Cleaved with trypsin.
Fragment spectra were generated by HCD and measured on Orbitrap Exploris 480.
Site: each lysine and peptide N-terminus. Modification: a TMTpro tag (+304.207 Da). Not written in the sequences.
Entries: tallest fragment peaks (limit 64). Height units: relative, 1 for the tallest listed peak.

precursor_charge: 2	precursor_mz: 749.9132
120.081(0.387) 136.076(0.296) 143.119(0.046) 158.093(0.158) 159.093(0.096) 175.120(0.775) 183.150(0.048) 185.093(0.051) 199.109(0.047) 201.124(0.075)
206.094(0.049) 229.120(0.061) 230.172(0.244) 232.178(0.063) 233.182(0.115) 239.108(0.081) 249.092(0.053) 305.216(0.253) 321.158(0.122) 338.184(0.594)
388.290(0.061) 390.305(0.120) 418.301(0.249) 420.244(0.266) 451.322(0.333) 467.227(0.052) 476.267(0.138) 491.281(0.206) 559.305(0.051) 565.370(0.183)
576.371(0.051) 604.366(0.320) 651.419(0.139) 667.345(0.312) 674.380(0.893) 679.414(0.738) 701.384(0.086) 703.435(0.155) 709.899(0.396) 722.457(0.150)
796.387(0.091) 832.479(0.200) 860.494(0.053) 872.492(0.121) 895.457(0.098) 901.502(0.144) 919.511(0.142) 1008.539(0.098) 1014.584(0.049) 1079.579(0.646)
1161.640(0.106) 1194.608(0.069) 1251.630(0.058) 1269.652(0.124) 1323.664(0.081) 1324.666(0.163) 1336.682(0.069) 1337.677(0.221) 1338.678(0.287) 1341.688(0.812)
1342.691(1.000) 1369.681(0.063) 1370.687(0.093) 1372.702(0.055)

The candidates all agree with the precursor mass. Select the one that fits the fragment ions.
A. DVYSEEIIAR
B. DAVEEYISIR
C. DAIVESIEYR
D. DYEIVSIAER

C

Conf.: 0.99
Ion assignments:
  175.120 y1
  1079.579 y9
  338.184 y2
  604.366 b3
  667.345 y5
  136.076 imm Y
  420.244 b1
  305.216 cleaved tag
  491.281 b2
  832.479 b5
  158.093 y1-17
  703.435 b4
  901.502 b6-18
  919.511 b6
  321.158 y2-17
  1161.640 b8
  895.457 y7
  1008.539 y8
  796.387 y6
  467.227 y3
  576.371 a3
  1014.584 b7-18